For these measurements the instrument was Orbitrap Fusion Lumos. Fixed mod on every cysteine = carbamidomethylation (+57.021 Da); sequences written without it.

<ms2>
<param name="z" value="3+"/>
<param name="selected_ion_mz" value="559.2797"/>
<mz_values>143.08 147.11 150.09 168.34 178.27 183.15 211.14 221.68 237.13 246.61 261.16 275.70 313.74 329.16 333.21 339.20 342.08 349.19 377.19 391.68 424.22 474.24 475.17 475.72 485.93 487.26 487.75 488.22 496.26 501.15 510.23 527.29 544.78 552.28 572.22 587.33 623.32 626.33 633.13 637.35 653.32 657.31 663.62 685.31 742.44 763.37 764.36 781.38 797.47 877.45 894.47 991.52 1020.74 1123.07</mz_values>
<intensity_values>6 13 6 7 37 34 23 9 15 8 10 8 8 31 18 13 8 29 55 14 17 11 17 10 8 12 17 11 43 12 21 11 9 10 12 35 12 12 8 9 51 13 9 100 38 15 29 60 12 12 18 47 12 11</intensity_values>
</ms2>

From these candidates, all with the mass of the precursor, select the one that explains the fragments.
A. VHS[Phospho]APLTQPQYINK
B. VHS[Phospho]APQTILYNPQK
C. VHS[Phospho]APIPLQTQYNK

C; VHS[Phospho]APIPLQTQYNK. Matched ions (b and y): 8 for A, 4 for B and 14 for C.

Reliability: high, 99%
Annotated peaks: 147.11 y(1); 261.16 y(2); 424.22 y(3); 552.28 y(4); 653.32 y(5); 781.38 y(6); 894.47 y(7); 991.52 y(8); 496.26 y(8)²⁺; 237.13 b(2); 475.17 b(4); 572.22 b(5); 685.31 b(6); 391.68 b(7)²⁺; 763.37 y(6)-H2O; 487.26 y(8)-H2O²⁺; 487.75 y(8)-NH3²⁺; 377.19 b(4)-H3PO4; 474.24 b(5)-H3PO4; 587.33 b(6)-H3PO4; 797.47 b(8)-H3PO4; 657.31 a(6); 183.15 internal PI-CO; 211.14 internal PI; 339.20 internal PLQ